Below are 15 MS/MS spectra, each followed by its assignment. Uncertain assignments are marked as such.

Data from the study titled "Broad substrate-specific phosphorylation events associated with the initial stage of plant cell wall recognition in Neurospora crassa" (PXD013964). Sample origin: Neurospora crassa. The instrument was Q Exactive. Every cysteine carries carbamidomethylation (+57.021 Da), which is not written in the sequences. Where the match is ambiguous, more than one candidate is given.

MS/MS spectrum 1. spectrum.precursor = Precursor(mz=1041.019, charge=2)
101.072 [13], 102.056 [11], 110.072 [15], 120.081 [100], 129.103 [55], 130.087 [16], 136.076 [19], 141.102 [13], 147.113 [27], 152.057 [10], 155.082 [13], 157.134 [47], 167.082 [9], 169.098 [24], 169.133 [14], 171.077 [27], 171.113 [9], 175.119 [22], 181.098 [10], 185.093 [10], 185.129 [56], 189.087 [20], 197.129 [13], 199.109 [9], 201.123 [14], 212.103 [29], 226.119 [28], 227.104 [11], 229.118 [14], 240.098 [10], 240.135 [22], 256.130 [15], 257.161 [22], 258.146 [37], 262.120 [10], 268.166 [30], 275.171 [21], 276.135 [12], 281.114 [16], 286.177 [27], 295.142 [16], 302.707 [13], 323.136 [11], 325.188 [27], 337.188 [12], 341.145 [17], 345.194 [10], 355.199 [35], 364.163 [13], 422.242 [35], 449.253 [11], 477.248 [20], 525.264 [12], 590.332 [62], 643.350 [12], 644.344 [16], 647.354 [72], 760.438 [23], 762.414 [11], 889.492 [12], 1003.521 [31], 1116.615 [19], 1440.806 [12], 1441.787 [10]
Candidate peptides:
  ALTSST[Phospho]PNLLNELGPAFQK	95%
Explained intensity: 71%
Bond coverage: 12 of 18
Marked peaks: immonium Q at 101.072; immonium E at 102.056; immonium F at 120.081; y1-H2O+ at 129.103; y1-NH3+ at 130.087; int PA-CO at 141.102; y1+ at 147.113; int GP at 155.082; a2+ at 157.134; int PA at 169.098; int TS-H2O at 171.077; int LG at 171.113; b2+ at 185.129; int TS at 189.087; int PN at 212.103; int GPA at 226.119; y2-H2O+ at 257.161; y2-NH3+ at 258.146; b3-H2O+ at 268.166; y2+ at 275.171; int FQ at 276.135; b3+ at 286.177; int PNL at 325.188; b4-H2O+ at 355.199; y3+ at 422.242; y5+ at 590.332; y6+ at 647.354; y7+ at 760.438; y14-H3PO4++ at 762.414; y8+ at 889.492; y9+ at 1003.521; y10+ at 1116.615; y13+ at 1440.806; y13+ iso1 at 1441.787

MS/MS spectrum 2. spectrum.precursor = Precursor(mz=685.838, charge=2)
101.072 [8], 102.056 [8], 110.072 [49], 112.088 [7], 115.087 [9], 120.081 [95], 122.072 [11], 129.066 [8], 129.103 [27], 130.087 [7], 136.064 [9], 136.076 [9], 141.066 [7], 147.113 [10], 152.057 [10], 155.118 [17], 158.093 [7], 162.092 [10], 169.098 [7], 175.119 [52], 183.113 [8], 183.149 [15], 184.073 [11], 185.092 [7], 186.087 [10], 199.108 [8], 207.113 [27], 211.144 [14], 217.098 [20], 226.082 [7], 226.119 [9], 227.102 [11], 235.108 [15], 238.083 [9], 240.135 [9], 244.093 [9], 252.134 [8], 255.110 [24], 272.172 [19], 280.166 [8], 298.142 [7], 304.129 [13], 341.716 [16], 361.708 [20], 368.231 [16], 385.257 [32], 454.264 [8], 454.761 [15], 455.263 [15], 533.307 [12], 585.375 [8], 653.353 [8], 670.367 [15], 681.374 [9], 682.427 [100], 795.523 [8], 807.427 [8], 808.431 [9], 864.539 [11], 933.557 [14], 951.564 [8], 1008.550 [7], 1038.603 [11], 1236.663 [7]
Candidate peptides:
  FSSSS[Phospho]LPSLPLR	80%
  FSSS[Phospho]SLPSLPLR	10%
  FSS[Phospho]SSLPSLPLR	5%
Localization is not certain.
Marked peaks for the leading candidate: immonium R-NH3 at 112.088; immonium F at 120.081; y1-NH3+ at 158.093; y1+ at 175.119; int LP-CO at 183.149; int PS at 185.092; a2+ at 207.113; int LP at 211.144; b2-H2O+ at 217.098; b2+ at 235.108; b3-H2O+ at 304.129; y6++ at 341.716; y3-NH3+ at 368.231; y3+ at 385.257; y5+ at 585.375; y6+ at 682.427; y8-H3PO4+ at 864.539; y9-H3PO4+ at 951.564; y10-H3PO4+ at 1038.603

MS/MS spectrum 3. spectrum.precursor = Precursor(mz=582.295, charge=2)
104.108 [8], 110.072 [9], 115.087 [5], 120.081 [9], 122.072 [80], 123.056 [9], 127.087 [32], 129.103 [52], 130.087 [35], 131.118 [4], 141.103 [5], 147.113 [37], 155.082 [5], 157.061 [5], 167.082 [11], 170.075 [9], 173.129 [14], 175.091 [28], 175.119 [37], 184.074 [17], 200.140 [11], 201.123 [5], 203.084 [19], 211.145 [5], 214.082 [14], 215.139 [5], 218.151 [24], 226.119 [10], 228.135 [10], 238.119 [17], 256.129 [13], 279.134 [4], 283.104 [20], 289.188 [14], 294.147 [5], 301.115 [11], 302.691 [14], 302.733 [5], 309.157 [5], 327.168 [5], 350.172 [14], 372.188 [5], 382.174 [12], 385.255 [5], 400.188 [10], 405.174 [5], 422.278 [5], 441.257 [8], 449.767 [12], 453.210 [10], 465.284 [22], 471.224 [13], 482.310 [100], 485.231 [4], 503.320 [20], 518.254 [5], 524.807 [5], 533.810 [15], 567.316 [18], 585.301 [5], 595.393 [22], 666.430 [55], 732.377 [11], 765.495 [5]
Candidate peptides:
  SGS[Phospho]SVALPPLR	50%
  SGSS[Phospho]VALPPLR	30%
  S[Phospho]GSSVALPPLR	15%
Localization is not certain.
Marked peaks for the leading candidate: y1+ at 175.119; b3-H3PO4+ at 214.082; b4-H3PO4+ at 301.115; y3+ at 385.255; b5-H3PO4+ at 400.188; y4-NH3+ at 465.284; b6-H3PO4+ at 471.224; y4+ at 482.310; y5+ at 595.393; y6+ at 666.430; y7+ at 765.495

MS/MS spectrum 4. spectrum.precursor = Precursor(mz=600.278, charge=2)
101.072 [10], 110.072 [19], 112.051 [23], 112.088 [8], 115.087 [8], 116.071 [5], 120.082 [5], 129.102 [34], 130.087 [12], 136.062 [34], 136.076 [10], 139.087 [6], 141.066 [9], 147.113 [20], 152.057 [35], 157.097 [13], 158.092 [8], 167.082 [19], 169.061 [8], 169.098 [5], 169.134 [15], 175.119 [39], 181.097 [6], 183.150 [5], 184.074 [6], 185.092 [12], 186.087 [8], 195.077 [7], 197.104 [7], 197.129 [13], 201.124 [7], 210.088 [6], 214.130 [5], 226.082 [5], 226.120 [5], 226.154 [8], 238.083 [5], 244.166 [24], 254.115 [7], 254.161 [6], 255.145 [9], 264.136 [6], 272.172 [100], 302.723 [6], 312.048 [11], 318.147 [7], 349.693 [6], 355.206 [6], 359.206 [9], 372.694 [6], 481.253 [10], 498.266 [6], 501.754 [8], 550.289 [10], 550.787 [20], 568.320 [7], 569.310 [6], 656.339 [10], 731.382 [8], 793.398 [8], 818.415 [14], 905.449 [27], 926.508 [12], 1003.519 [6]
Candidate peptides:
  VPSSYNVT[Phospho]PR	98%
Explained intensity: 35%
Bond coverage: 3 of 9
Marked peaks: immonium R-NH3 at 112.088; immonium Y at 136.076; y1-NH3+ at 158.092; a2+ at 169.134; y1+ at 175.119; b2+ at 197.129; y2-H2O+ at 254.161; y2-NH3+ at 255.145; y2+ at 272.172; y3-H3PO4+ at 355.206; y9-H3PO4++ at 501.754; y5-H3PO4+ at 568.320; y6-H3PO4+ at 731.382; y7-H3PO4+ at 818.415; y8-H3PO4+ at 905.449

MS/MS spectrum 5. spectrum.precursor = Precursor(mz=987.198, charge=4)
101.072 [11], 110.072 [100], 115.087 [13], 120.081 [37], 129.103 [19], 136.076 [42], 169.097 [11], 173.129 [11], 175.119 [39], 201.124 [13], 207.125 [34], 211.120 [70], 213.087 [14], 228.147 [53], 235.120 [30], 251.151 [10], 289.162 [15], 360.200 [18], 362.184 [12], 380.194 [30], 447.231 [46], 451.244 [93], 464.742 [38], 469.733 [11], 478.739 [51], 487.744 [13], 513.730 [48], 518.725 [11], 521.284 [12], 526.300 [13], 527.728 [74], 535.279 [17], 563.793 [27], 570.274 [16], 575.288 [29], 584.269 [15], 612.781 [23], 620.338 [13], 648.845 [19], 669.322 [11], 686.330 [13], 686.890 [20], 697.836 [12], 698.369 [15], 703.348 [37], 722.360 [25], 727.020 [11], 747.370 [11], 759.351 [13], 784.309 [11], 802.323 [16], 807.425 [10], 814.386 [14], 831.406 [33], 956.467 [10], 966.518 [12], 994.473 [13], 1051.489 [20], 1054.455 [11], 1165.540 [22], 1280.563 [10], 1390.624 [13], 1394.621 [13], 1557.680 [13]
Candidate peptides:
  ARPGS[Phospho]PSSPHIGLGVMSPTHDGGIYNDNGYQQQSANR	85%
  ARPGSPSS[Phospho]PHIGLGVMSPTHDGGIYNDNGYQQQSANR	10%
Localization is not certain.
Explained intensity: 75%
Bond coverage: 20 of 36
Marked peaks for the leading candidate: immonium Q at 101.072; immonium H at 110.072; immonium Y at 136.076; y1+ at 175.119; int PH-CO at 207.125; b2-NH3+ at 211.120; b2+ at 228.147; int PH at 235.120; int HI at 251.151; y2+ at 289.162; y3+ at 360.200; y4+ at 447.231; b5-H3PO4+ at 451.244; b10-H3PO4++ at 478.739; b10-H2O++ at 518.725; b10++ at 527.728; b11-H3PO4++ at 535.279; b12-H3PO4++ at 563.793; y5+ at 575.288; b11++ at 584.269; b12++ at 612.781; b13-H3PO4++ at 620.338; b14-H3PO4++ at 648.845; b13++ at 669.322; y6-NH3+ at 686.330; b14++ at 697.836; b15-H3PO4++ at 698.369; y6+ at 703.348; b8-H3PO4+ at 722.360; b15++ at 747.370; b23+++ at 759.351; b8-H2O+ at 802.323; b17-H3PO4++ at 807.425; y7-NH3+ at 814.386; y7+ at 831.406; b10-H3PO4+ at 956.467; y8+ at 994.473; y9+ at 1051.489; b10+ at 1054.455; y10+ at 1165.540; y11+ at 1280.563; y13+ at 1557.680

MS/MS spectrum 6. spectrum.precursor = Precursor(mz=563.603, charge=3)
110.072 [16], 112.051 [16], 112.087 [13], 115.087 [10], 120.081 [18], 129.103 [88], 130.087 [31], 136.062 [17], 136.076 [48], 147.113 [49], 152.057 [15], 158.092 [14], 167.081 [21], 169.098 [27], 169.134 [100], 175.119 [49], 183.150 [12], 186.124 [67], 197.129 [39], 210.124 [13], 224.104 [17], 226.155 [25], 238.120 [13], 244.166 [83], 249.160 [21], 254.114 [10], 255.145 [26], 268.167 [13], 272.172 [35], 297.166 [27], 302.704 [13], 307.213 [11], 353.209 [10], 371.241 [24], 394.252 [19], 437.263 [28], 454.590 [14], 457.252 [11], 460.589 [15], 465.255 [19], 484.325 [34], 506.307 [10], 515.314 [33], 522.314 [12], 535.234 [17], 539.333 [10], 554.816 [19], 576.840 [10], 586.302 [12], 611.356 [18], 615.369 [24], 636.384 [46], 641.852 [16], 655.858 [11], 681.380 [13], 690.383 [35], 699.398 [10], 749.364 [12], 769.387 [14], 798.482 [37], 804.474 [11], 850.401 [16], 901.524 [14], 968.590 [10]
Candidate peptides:
  LPSRKS[Phospho]S[Phospho]GTMIVPR	25%
  LPS[Phospho]RKSS[Phospho]GTMIVPR	25%
  LPS[Phospho]RKS[Phospho]SGTMIVPR	10%
  LPSRKS[Phospho]SGT[Phospho]MIVPR	10%
  none of these	30%
Localization is not certain.
Marked peaks for the leading candidate: immonium R-NH3 at 112.087; y1-NH3+ at 158.092; y1+ at 175.119; a2+ at 183.150; y3++ at 186.124; y2-NH3+ at 255.145; y2+ at 272.172; y3+ at 371.241; y4+ at 484.325; y5+ at 615.369

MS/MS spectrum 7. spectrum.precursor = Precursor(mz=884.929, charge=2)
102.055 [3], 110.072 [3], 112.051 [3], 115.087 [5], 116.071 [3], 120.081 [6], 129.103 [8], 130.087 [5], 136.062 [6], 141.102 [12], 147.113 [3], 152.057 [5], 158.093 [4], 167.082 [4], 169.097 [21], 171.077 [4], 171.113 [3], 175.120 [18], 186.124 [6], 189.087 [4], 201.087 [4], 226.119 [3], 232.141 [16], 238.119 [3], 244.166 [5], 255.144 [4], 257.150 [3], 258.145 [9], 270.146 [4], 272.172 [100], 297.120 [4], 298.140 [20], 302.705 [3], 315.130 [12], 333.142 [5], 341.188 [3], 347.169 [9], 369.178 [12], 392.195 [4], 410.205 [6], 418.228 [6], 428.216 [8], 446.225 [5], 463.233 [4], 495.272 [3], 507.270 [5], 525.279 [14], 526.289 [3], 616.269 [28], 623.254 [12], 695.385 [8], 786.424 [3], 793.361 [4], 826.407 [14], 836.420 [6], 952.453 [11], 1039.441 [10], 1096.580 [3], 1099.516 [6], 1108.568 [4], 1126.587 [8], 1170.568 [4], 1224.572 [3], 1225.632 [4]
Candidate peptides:
  STSGLVSSGTVGLPSS[Phospho]PR	95%
Explained intensity: 45%
Bond coverage: 8 of 17
Marked peaks: y1-NH3+ at 158.093; b2-H2O+ at 171.077; int GL at 171.113; y1+ at 175.120; b2+ at 189.087; y2-NH3+ at 255.144; int SGL at 258.145; y2+ at 272.172; b4-H2O+ at 315.130; b4+ at 333.142; a5+ at 418.228; b5-H2O+ at 428.216; b5+ at 446.225; y5-H3PO4+ at 525.279; y5-H3PO4+ iso1 at 526.289; y5+ at 623.254; y7-H3PO4+ at 695.385; y7+ at 793.361; y12-H3PO4+ at 1126.587; y12+ at 1224.572; b14-H2O+ at 1225.632

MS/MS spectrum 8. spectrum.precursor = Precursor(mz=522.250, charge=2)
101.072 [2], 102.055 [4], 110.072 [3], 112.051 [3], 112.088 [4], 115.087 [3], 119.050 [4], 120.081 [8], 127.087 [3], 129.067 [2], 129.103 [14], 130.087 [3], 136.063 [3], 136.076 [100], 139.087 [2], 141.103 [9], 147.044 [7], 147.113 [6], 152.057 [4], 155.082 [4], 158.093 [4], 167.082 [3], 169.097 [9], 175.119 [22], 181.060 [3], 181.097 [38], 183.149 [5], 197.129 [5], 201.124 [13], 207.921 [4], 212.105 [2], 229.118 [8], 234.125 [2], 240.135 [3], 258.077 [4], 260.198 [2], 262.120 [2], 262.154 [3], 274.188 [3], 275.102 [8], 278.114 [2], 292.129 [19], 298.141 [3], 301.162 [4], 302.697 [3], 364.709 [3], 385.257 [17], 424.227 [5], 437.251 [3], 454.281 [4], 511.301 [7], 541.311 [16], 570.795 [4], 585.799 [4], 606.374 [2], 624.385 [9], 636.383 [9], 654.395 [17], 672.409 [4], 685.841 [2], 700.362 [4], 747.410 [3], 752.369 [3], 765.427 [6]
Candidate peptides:
  YQISS[Phospho]PIR	90%
  YQIS[Phospho]SPIR	5%
Localization is not certain.
Explained intensity: 47%
Bond coverage: 3 of 7
Marked peaks for the leading candidate: immonium Q at 101.072; immonium R-NH3 at 112.088; immonium Y at 136.076; y1-NH3+ at 158.093; y1+ at 175.119; int IS at 201.124; b2-NH3+ at 275.102; b2+ at 292.129; y3+ at 385.257; y4-H3PO4+ at 454.281; y5-H3PO4+ at 541.311; y6-H3PO4+ at 654.395; y6+ at 752.369

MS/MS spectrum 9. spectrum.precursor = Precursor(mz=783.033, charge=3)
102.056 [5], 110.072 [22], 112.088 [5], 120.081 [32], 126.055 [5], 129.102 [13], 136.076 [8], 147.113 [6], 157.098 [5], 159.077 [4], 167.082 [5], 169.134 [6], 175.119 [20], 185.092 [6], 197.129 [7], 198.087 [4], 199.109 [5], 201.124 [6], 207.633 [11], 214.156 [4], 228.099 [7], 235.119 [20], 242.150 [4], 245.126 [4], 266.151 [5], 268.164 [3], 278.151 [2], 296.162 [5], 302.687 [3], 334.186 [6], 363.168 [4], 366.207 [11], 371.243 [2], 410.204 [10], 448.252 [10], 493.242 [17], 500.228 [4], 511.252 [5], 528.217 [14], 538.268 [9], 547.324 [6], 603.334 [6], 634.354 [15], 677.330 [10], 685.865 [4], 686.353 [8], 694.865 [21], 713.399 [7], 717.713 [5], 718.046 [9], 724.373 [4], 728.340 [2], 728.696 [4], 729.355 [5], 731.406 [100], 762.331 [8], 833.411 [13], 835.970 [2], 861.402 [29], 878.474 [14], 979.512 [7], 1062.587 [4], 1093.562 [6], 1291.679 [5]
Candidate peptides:
  SAS[Phospho]YHPHVPPTNTFPSVSVSR	75%
  S[Phospho]ASYHPHVPPTNTFPSVSVSR	25%
Localization is not certain.
Marked peaks for the leading candidate: immonium H at 110.072; immonium R-NH3 at 112.088; immonium F at 120.081; immonium Y at 136.076; int PS-CO at 157.098; b2+ at 159.077; int PS-H2O at 167.082; int VP-CO at 169.134; y1+ at 175.119; int PS at 185.092; int VP at 197.129; int PT at 199.109; b3-H3PO4+ at 228.099; int HP at 235.119; y2-NH3+ at 245.126; int PPT-H2O at 278.151; int PPT at 296.162; int PHV at 334.186; int NTF at 363.168; y7++ at 366.207; int PPTN at 410.204; y4+ at 448.252; int PPTNT at 511.252; b5-H3PO4+ at 528.217; y5+ at 547.324; y6+ at 634.354; y13-H2O++ at 685.865; y13-NH3++ at 686.353; y13++ at 694.865; y7-H2O+ at 713.399; y7+ at 731.406; b7-H3PO4+ at 762.331; b8-H3PO4+ at 861.402; y8+ at 878.474; y9+ at 979.512; y10+ at 1093.562; y12+ at 1291.679

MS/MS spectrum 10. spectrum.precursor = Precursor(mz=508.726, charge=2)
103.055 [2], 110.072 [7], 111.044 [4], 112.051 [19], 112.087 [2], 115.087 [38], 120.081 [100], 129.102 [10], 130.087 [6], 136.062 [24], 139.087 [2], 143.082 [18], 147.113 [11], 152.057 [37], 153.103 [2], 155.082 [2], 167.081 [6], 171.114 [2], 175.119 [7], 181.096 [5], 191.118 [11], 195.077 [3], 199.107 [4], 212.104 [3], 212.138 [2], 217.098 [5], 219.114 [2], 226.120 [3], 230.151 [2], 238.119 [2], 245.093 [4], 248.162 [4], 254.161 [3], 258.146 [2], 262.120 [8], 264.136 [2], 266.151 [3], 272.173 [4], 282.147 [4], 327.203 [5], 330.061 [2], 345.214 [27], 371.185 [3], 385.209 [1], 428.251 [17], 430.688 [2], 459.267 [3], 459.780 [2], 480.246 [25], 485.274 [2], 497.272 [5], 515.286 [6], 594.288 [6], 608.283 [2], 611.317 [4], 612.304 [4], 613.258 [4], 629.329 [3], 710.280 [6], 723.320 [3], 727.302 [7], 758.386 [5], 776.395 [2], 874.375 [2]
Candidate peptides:
  AAFNST[Phospho]PTK	90%
  AAFNS[Phospho]TPTK	10%
Localization is not certain.
Explained intensity: 58%
Bond coverage: 6 of 8
Marked peaks for the leading candidate: a2+ at 115.087; immonium F at 120.081; y1-H2O+ at 129.102; y1-NH3+ at 130.087; b2+ at 143.082; y1+ at 147.113; int PT-CO at 171.114; int PT-H2O at 181.096; int AF-CO at 191.118; int PT at 199.107; int AF at 219.114; y2-H2O+ at 230.151; y2+ at 248.162; y5-H3PO4++ at 258.146; int FN at 262.120; y3-H2O+ at 327.203; y3+ at 345.214; y4-H3PO4+ at 428.251; y5-H3PO4+ at 515.286; y5+ at 613.258; y6-H3PO4+ at 629.329; y6-NH3+ at 710.280; y6+ at 727.302; y7-H3PO4+ at 776.395; y7+ at 874.375

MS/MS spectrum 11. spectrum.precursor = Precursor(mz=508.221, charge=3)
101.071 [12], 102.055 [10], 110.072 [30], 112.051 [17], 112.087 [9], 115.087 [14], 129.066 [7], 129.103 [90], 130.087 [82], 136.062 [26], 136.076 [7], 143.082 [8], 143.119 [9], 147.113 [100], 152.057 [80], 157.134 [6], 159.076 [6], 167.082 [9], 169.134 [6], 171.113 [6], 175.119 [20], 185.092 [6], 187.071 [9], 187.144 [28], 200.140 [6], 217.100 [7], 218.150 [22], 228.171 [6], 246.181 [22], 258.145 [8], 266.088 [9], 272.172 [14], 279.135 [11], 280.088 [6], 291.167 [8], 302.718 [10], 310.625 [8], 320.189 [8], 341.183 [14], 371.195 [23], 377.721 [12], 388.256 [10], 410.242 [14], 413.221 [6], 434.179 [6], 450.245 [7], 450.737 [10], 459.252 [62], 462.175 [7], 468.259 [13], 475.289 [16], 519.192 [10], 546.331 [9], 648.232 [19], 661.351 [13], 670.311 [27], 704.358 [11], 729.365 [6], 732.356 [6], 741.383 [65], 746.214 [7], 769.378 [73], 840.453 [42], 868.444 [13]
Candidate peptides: not identified

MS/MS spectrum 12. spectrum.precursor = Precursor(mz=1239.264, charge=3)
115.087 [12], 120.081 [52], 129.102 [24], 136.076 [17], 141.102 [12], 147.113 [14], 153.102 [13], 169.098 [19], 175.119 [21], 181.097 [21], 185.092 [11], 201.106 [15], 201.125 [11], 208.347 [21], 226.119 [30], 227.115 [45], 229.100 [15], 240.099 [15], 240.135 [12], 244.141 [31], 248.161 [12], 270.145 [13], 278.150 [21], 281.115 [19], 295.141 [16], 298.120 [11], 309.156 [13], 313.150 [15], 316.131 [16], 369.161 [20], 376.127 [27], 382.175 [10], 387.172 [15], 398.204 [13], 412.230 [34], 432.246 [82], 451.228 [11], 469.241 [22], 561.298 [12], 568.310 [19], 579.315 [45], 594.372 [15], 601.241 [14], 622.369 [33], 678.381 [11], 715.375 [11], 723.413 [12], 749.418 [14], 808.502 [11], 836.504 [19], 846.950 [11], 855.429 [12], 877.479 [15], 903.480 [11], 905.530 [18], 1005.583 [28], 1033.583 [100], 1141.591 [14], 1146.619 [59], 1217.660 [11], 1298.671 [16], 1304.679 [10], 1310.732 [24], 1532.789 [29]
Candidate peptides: no peptide assigned

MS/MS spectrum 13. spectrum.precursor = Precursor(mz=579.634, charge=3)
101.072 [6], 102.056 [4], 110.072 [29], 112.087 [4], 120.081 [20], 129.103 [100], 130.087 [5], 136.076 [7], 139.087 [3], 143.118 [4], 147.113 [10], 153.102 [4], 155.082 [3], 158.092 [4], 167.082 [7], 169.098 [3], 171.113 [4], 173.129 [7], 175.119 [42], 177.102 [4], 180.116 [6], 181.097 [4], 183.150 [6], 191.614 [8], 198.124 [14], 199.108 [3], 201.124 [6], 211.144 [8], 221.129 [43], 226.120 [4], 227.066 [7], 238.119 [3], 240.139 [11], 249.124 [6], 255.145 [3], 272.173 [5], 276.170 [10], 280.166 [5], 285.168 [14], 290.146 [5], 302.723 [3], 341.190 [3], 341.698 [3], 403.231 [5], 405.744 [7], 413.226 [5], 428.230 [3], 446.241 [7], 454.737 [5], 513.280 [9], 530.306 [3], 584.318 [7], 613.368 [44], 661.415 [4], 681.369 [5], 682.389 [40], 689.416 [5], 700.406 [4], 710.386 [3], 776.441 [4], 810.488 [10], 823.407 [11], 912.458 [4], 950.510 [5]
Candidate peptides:
  RQPPPLSLS[Phospho]PAGPSPR	90%
  RQPPPLS[Phospho]LSPAGPSPR	10%
Localization is not certain.
Explained intensity: 22%
Bond coverage: 10 of 15
Marked peaks for the leading candidate: immonium Q at 101.072; immonium R-NH3 at 112.087; y1-NH3+ at 158.092; y1+ at 175.119; b3++ at 191.614; b4++ at 240.139; y2-NH3+ at 255.145; y2+ at 272.173; b2+ at 285.168; y7++ at 341.190; y5+ at 513.280; y6+ at 584.318; a6+ at 661.415; y7+ at 681.369; b6+ at 689.416; b7+ at 776.441; y10-H3PO4+ at 950.510

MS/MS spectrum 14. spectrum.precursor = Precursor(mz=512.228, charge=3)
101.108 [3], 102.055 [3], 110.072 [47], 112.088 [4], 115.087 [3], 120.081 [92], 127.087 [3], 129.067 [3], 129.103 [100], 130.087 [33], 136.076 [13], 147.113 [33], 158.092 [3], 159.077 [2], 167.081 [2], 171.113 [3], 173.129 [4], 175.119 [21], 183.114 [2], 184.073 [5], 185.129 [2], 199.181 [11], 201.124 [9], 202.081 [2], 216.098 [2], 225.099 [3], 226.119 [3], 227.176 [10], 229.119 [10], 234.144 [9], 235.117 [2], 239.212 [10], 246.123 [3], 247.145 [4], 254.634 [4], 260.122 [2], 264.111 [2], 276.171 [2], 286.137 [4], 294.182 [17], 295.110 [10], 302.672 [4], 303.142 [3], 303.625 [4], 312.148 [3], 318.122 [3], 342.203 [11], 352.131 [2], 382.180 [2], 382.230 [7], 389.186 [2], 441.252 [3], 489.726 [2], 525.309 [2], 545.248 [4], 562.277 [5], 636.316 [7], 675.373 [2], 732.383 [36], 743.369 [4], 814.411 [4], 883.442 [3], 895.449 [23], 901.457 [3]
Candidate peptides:
  KNSS[Phospho]HSATNSFFK	45%
  KNS[Phospho]SHSATNSFFK	30%
  KNSSHS[Phospho]ATNSFFK	20%
Localization is not certain.
Marked peaks for the leading candidate: a1+ at 101.108; immonium H at 110.072; immonium F at 120.081; y1-H2O+ at 129.103; y1-NH3+ at 130.087; y1+ at 147.113; b2-NH3+ at 226.119; int SAT at 260.122; y2-H2O+ at 276.171; y2+ at 294.182; b6-H3PO4++ at 312.148; b6-H2O++ at 352.131; int SFF at 382.180; y3+ at 441.252; y6+ at 743.369; y7+ at 814.411; y8-H2O+ at 883.442

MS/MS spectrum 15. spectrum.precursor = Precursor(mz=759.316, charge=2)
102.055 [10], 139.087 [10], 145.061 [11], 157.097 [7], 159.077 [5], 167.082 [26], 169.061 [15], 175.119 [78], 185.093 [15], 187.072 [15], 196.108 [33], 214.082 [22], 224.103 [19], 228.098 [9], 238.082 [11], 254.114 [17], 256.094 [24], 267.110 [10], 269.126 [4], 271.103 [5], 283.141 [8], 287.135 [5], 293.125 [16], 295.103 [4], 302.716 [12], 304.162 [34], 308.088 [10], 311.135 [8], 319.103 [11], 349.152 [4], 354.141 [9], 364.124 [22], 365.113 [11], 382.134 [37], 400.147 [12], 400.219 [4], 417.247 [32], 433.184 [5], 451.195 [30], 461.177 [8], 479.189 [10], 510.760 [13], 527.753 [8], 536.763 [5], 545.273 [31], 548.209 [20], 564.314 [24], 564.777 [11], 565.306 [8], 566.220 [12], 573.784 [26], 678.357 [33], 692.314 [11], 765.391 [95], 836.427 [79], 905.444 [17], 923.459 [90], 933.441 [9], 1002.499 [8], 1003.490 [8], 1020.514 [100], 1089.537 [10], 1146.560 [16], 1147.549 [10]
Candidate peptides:
  EGSGS[Phospho]PSASNFLER	99%
Explained intensity: 67%
Bond coverage: 10 of 13
Marked peaks: a1+ at 102.055; int GS at 145.061; int PS-CO at 157.097; a2+ at 159.077; int PS-H2O at 167.082; b2-H2O+ at 169.061; y1+ at 175.119; int PS at 185.093; b2+ at 187.072; b3-H2O+ at 256.094; y2-NH3+ at 287.135; y2+ at 304.162; int SNF at 349.152; b5-H3PO4+ at 400.147; y3-NH3+ at 400.219; y3+ at 417.247; y9++ at 510.760; y10-H3PO4++ at 545.273; y4+ at 564.314; y11-H3PO4++ at 573.784; y5+ at 678.357; y6+ at 765.391; y7+ at 836.427; y8-H2O+ at 905.444; y8+ at 923.459; y9-H2O+ at 1002.499; y9-NH3+ at 1003.490; y9+ at 1020.514; y10-H3PO4+ at 1089.537; y11-H3PO4+ at 1146.560; y11-H3PO4+ iso1 at 1147.549